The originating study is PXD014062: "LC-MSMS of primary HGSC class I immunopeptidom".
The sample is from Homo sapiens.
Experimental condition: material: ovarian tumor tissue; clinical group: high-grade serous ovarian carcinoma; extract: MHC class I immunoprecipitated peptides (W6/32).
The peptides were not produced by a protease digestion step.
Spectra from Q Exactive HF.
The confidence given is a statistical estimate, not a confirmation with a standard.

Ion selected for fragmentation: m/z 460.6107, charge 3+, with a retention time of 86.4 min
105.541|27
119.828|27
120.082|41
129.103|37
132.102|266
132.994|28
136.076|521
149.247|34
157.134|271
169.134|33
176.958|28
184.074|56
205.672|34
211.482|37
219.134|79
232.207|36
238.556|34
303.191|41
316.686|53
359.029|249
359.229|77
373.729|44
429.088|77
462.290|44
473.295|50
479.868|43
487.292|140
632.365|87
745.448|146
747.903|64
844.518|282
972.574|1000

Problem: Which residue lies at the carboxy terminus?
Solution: L/I (leucine or isoleucine).

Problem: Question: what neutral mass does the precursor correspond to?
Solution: 1378.810 Da, where the mass equals 3 times (m/z − 1.00728).

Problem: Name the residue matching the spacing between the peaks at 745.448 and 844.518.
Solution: Peak-to-peak difference 99.070; matches valine (V), residue mass 99.068.

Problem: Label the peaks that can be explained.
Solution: [(132.102, "y1"), (632.365, "b5"), (316.686, "b5 2+"), (745.448, "b6"), (844.518, "b7"), (972.574, "b8"), (136.076, "imm(Y)")]

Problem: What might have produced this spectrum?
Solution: LPRQHLVQLYL (0.99)

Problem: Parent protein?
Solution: RING finger protein 145 (RNF145, Q96MT1), residues 72 to 82.

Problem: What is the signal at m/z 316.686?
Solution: The peak at m/z 316.686 is the ion b5 2+, which here means the first 5 residues (LPRQH), charge 2+.

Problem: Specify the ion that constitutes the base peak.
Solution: The peak at m/z 972.574 is assigned to b8, which represents the first 8 residues (LPRQHLVQ), charge 1+.